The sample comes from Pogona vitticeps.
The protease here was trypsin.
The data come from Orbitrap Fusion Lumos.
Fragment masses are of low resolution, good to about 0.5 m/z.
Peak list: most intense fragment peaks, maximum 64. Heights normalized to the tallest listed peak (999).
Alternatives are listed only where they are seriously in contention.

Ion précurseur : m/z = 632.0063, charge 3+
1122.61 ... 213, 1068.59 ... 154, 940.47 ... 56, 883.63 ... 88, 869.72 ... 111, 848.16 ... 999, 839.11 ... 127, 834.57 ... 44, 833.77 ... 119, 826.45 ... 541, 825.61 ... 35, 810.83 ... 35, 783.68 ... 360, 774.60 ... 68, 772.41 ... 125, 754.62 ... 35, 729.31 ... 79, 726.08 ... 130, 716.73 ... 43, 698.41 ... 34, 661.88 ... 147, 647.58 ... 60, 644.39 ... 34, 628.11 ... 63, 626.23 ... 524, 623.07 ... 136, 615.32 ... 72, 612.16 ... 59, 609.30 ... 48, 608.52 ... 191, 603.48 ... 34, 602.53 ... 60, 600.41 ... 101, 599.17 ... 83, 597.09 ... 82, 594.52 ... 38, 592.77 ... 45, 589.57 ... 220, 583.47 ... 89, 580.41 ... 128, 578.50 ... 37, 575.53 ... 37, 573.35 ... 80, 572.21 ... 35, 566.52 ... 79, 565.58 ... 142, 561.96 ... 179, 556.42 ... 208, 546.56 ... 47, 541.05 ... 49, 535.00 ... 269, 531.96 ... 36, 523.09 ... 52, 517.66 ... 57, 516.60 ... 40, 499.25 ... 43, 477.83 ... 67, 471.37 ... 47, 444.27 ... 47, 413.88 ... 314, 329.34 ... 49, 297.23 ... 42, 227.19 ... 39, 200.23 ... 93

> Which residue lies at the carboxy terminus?
Lysine (K)

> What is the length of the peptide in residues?
Residues: 17.

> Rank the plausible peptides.
#1 AKEDEAKPAKPEEARPK 0.99

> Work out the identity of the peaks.
b2 = 200.23; y2-NH3 = 227.19; b3 = 329.34; y7++ = 413.88; b4 = 444.27; y4 = 471.37; y8++ = 477.83; b10++ = 535.00; y10++ = 561.96; b5 = 573.35; b11++ or b16+++ = 583.47; y5 = 600.41; y16+++ = 608.52; b6 = 644.39; y12++ = 661.88; y13++ = 726.08; b7 = 772.41; y14++ = 783.68; y7 = 826.45; y15-H2O++ = 839.11; y15++ = 848.16; b9 = 940.47; b10 = 1068.59; y10 = 1122.61

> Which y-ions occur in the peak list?
y4, y5, y7, y8, y10, y12, y13, y14, y15 and y16.

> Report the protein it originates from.
Microtubule-associated protein 6 (MAP6, A0A6J0V473), residues 210 to 226.

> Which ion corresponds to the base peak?
The peak at m/z 848.16 is assigned to y15++, which represents the last 15 residues (EDEAKPAKPEEARPK), charge 2+.

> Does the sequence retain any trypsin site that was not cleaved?
Yes; the enzyme missed 1, after K2.